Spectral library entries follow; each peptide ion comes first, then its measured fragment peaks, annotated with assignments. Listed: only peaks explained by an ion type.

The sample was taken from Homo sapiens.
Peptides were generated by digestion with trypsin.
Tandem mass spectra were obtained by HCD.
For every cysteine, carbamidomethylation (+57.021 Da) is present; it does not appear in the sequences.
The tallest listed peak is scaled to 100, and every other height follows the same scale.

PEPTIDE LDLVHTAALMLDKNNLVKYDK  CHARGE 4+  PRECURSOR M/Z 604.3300
110.072	40	immonium H
129.102	68	y1-H2O
130.086	17	y1-NH3
136.076	47	immonium Y
147.113	31	y1
201.124	90	a2
229.118	100	b2
237.136	22	int VH
239.114	8	int HT
244.130	15	y2-H2O
262.140	21	y2
342.203	19	b3
411.229	8	b8^2+
425.204	47	y3
494.266	20	y12^3+
553.296	31	y4
561.322	34	y9^2+
610.324	7	y10-NH3^2+
618.835	31	y10^2+
652.369	19	y5
658.685	45	y17^3+
666.367	8	y11-H2O^2+
675.375	71	y11^2+
691.709	8	y18^3+
732.403	13	b7-H2O
740.892	52	y12^2+
767.751	28	y20^3+
768.081	43	y20^3+ 13C
797.442	20	y13^2+
821.454	70	b8
825.428	7	b15^2+
832.958	14	y14^2+
918.999	26	y16^2+
934.538	36	b9
979.018	13	y17-NH3^2+
987.527	20	y17^2+
993.528	69	y8
ID confidence: 0.90

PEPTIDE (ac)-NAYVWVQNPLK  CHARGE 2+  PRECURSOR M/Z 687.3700
101.072	17	immonium Q
129.066	16	a1
129.102	69	y1-H2O
130.087	26	y1-NH3
136.076	85	immonium Y
147.113	42	y1
157.060	9	b1
159.092	35	immonium W
200.103	47	a2
210.088	34	b2-H2O
211.072	18	b2-NH3
228.098	100	b2
260.197	11	y2
357.251	31	y3
363.167	28	a3
391.159	26	b3
454.264	9	y4-NH3
471.294	15	y4
582.321	12	y5-NH3
599.349	11	y5
698.423	16	y6
884.502	27	y7
983.569	17	y8
ID confidence: 0.90

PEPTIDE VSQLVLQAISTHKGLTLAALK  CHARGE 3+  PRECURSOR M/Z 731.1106
101.072	100	immonium Q
110.072	18	immonium H
129.102	47	y1-H2O
130.086	27	y1-NH3
147.113	38	y1
159.113	18	a2
169.097	12	b2-H2O
187.108	21	b2
260.197	27	y2
297.156	51	b3-H2O
313.188	40	int LQA
315.167	37	b3
329.182	43	int SQL
331.235	22	y3
341.218	27	int QLV
400.257	12	a4
402.274	17	y4
410.241	12	b4-H2O
412.258	17	int VLQA
428.251	39	b4
526.338	12	y10^2+
527.321	13	b5
616.407	9	y6
620.377	13	y12^2+
676.916	12	y13^2+
703.411	9	b13^2+
712.437	23	y14^2+
767.454	7	y15-H2O^2+
767.953	25	y15-NH3^2+
776.466	19	y15^2+
786.510	42	y8
833.007	39	y16^2+
882.544	23	y17^2+
914.603	25	y9
939.086	12	y18^2+
1152.712	12	y11
1239.749	29	y12
1352.823	11	y13
1405.818	7	b13
1423.863	15	y14
ID confidence: 0.99

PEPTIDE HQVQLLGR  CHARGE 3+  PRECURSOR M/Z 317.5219
110.072	26	immonium H
112.087	3	immonium R-NH3
157.108	1	y1-H2O
158.093	16	y1-NH3
171.113	2	int LG
173.116	4	y3^2+
175.119	32	y1
199.181	6	int LL-CO
200.140	2	int QV-CO
215.114	22	y2-NH3
227.175	3	int LL
228.134	3	int QV
232.140	78	y2
247.130	4	b4^2+
248.114	8	b2-H2O
249.098	16	b2-NH3
266.125	59	b2
328.198	9	y3-NH3
337.198	1	a3
341.217	2	int VQL
345.224	100	y3
347.183	40	b3-H2O
356.192	3	int QVQ
365.193	49	b3
441.281	2	y4-NH3
458.309	50	y4
465.257	4	a4
475.245	1	b4-H2O
476.227	2	b4-NH3
493.252	34	b4
569.341	15	y5-NH3
578.343	3	a5
589.310	5	b5-NH3
606.336	6	b5
ID confidence: 0.99

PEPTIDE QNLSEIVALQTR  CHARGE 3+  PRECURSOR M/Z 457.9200
101.072	19	a1
102.055	18	immonium E
112.087	11	immonium R-NH3
158.093	25	y1-NH3
175.119	79	y1
225.099	11	b2-H2O
226.083	7	b2-NH3
243.110	20	b2
259.140	9	y2-NH3
276.166	15	y2
330.164	6	int LSE
338.180	11	b3-H2O
339.164	12	b3-NH3
356.191	16	b3
386.213	6	y3-H2O
387.198	8	y3-NH3
404.225	34	y3
425.211	5	b4-H2O
517.311	46	y4
554.257	26	b5-H2O
572.268	15	b5
588.347	100	y5
685.346	6	b6
687.416	29	y6
ID confidence: 0.90